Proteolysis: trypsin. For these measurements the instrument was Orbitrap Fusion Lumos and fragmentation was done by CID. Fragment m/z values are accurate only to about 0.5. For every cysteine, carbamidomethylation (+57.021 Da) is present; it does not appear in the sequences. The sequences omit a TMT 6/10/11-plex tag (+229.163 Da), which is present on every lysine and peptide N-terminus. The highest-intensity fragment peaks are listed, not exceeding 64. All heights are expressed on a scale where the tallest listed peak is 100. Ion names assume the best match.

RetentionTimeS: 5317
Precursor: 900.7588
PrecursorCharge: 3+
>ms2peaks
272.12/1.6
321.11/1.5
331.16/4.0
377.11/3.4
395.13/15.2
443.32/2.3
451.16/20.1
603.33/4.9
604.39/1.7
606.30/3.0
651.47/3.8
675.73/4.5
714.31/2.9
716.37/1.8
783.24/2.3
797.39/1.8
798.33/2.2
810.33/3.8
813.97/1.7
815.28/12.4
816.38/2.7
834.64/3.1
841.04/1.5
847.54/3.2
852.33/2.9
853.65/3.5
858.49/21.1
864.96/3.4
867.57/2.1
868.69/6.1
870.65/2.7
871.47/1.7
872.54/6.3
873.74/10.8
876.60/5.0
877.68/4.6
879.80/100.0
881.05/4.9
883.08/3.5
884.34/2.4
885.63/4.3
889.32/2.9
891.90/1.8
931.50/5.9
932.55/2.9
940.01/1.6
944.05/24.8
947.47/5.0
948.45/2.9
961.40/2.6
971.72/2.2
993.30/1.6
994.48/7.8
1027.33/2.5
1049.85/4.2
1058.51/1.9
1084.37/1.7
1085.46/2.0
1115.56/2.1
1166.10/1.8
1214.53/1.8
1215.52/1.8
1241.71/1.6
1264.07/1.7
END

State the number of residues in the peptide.
Its length is 23 residues.

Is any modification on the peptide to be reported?
Yes, it carries oxidation on M3 and oxidation on M9.

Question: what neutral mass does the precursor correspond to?
With 1.00728 as the proton mass, (m/z − 1.00728) × 3 = 2699.255 Da.

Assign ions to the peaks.
603.33 [y6]; 947.47 [y9 +ACI]; 885.63 [y16++]; 931.50 [b7]; 858.49 [y8-H2O]; 604.39 [y6 isotope]; 932.55 [b7 isotope]; 948.45 [y9 isotope]

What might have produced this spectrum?
VVM[Oxidation]ALGDYM[Oxidation]GASCHACIGGTNVR
Certainty: very high

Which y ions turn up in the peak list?
y6, y9 and y16.